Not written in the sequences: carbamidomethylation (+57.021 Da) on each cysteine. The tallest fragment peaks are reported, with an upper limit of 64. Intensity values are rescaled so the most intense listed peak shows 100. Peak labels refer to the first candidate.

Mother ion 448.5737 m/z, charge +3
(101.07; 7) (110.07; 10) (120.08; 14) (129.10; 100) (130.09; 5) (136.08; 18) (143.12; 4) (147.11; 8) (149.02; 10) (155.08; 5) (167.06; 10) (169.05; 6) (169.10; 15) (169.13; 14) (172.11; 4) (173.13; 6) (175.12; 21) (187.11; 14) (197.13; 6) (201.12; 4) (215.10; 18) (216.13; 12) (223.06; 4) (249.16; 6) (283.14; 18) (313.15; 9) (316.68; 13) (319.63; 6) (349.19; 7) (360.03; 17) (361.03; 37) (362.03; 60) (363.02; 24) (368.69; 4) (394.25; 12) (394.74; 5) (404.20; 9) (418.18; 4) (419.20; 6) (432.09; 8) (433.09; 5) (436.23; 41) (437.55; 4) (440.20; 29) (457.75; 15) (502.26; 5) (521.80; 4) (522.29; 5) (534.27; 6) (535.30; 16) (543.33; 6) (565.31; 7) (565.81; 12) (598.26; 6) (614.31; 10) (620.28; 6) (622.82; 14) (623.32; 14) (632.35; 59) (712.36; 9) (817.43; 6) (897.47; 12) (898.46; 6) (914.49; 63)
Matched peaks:
914.49 → y8
632.35 → y5
436.23 → y3
175.12 → y1
283.14 → internal PGQ
215.10 → b2
535.30 → y4
457.75 → y8++
623.32 → y11++ 13C
622.82 → y11++
187.11 → a2
120.08 → imm(F)
316.68 → y5++
897.47 → y8-NH3
614.31 → y11-NH3++
712.36 → b7
101.07 → imm(Q)
565.31 → y10++
817.43 → y7
419.20 → y3-NH3
522.29 → y9++ 13C
521.80 → y9++
Call: VDSKPGQPVFNR
Probability: 0.99
Modified residues: none
Chemical formula: C59H94N18O18
Error: -0.1 ppm
Intensity explained: 42%
Bonds covered: 9 of 11
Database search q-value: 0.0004
Taxon: Burkholderia thailandensis
Precursor neutral mass: 1342.699 Da
Residues whose order the peaks leave open: G6-Q7, F10-N11

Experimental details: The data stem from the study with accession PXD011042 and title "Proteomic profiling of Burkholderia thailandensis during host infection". The study's record names Homo sapiens and Burkholderia thailandensis. The sample: extract: total lysate (input); fraction: gel band 10. The peptides come from proteins digested with trypsin. The instrument was Q Exactive.